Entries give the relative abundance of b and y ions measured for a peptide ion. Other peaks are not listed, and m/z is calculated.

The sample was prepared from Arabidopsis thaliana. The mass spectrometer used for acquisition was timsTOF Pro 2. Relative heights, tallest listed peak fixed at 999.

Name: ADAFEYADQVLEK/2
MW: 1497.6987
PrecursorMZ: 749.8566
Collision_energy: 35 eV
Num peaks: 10
258.108 789 b3
276.155 533 y2
488.308 240 y4
534.219 699 b5
697.283 864 b6
731.393 999 y6
802.430 413 y7
965.494 841 y8
1011.405 285 b9
1094.536 75 y9

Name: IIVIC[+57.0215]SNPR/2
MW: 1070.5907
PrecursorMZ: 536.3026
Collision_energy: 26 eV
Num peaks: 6
227.175 593 b2
386.215 459 y3
633.277 779 y5
746.361 564 y6
845.430 999 y7
958.514 344 y8

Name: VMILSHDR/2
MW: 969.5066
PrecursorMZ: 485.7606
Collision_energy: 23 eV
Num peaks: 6
344.200 695 b3
427.205 799 y3
514.237 839 y4
627.321 536 y5
740.405 927 y6
871.445 999 y7

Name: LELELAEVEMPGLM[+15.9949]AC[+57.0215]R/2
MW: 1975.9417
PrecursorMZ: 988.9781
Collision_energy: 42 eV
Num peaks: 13
485.261 999 b4
598.345 584 b5
669.382 531 b6
723.328 430 y6
798.424 542 b7
820.380 983 y7
897.493 409 b8
951.421 558 y8
1026.535 340 b9
1080.464 414 y9
1308.574 303 y11
1311.650 133 b12
1379.612 330 y12

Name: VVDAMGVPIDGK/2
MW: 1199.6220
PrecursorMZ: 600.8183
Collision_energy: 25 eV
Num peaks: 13
314.171 463 b3
319.161 361 y3
385.208 638 b4
516.249 253 b5
529.298 999 y5
573.270 338 b6
628.366 342 y6
672.339 136 b7
685.388 350 y7
769.391 358 b8
816.428 214 y8
887.466 179 y9
1002.492 365 y10

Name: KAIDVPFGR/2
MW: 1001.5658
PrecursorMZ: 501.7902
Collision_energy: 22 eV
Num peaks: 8
428.250 691 b4
476.262 457 y4
527.319 563 b5
575.330 627 y5
690.357 335 y6
803.441 999 y7
828.461 563 b8
874.478 627 y8

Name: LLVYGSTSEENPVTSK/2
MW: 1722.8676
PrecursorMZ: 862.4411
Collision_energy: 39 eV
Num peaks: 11
326.244 999 b3
531.314 942 y5
645.357 999 y6
774.399 330 y7
990.474 490 y9
1091.521 443 y10
1178.554 575 y11
1193.568 434 b11
1235.575 358 y12
1389.690 519 b13
1398.638 622 y13

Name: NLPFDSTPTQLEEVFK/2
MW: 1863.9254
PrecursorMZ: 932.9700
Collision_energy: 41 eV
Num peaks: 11
325.187 999 b3
651.335 541 y5
674.314 816 b6
764.419 733 y6
775.362 658 b7
1090.578 624 y9
1191.626 524 y10
1214.605 549 b11
1278.658 949 y11
1393.685 699 y12
1637.806 108 y14